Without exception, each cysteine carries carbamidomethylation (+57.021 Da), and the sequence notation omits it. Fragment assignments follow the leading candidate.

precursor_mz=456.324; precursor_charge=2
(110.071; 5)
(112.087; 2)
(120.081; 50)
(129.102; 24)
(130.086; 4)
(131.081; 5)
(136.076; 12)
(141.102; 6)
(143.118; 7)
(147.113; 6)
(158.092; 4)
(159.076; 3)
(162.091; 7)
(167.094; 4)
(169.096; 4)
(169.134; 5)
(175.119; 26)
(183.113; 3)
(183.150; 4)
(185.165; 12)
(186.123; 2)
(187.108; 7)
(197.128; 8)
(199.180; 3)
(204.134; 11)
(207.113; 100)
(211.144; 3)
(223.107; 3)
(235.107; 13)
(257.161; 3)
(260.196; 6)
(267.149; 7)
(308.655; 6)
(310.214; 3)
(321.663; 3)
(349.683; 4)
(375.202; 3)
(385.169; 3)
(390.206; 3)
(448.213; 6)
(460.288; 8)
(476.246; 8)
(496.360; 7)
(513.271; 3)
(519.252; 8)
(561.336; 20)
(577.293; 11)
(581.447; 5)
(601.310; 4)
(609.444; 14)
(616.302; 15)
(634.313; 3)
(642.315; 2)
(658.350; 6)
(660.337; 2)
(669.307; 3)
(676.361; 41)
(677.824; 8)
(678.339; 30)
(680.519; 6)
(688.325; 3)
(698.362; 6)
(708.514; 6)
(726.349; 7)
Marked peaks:
- y(1), 147.113
- y(2), 204.134
- b(4), 496.360
- b(5), 609.444
- b(6), 708.514
- y(1)-H2O, 129.102
- y(1)-NH3, 130.086
- y(2)-H2O, 186.123
- y(2)-NH3, 187.108
- a(5), 581.447
- a(6), 680.519
- imm. R-NH3, 112.087
Top hit: LRLILVGK
How sure: very low, 30%
Lower-ranked matches: LRIILVGK (very low, 30%); LRILLVGK (very low, 30%)

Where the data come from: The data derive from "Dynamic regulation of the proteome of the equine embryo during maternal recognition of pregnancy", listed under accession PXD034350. Species: Equus caballus. Conditions of this sample: material: embryo (conceptus). The protease used was trypsin. Mass spectrometer Q Exactive HF, fragmentation HCD.